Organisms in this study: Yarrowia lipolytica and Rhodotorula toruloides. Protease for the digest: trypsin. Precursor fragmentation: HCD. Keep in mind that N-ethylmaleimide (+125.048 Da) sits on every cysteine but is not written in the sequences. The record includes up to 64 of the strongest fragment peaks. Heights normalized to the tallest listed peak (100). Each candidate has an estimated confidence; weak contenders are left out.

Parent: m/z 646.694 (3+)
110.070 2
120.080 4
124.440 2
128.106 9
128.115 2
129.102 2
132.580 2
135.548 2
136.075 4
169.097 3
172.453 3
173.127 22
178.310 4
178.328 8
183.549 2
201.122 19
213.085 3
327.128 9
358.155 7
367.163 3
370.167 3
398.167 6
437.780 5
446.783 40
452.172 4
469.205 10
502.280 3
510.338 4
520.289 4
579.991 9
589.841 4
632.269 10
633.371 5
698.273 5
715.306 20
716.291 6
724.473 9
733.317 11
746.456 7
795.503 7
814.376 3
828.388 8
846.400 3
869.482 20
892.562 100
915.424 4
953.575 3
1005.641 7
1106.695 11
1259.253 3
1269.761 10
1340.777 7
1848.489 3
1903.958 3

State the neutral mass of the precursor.
1937.060 Da = 3 × (m/z − 1.00728).

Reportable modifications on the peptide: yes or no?
No, none.

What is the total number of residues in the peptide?
18 residues in total.

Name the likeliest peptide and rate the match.
VTPDNAAYTIPATLHLIK (0.99)

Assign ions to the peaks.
{"110.070": "imm(H)", "129.102": "y1-H2O+", "136.075": "imm(Y)", "169.097": "PA internal", "173.127": "a2+", "201.122": "b2+", "213.085": "PD internal", "327.128": "PDN internal", "398.167": "PDNA internal", "437.780": "y8-H2O++", "446.783": "y8++", "469.205": "PDNAA internal", "510.338": "y4+", "520.289": "PATLH internal", "579.991": "y16+++", "632.269": "PDNAAY internal", "633.371": "PATLHL internal", "724.473": "y6+", "795.503": "y7+", "814.376": "b8-H2O+", "869.482": "y16++", "892.562": "y8+", "915.424": "b9-H2O+", "1005.641": "y9+", "1106.695": "y10+", "1269.761": "y11+", "1340.777": "y12+"}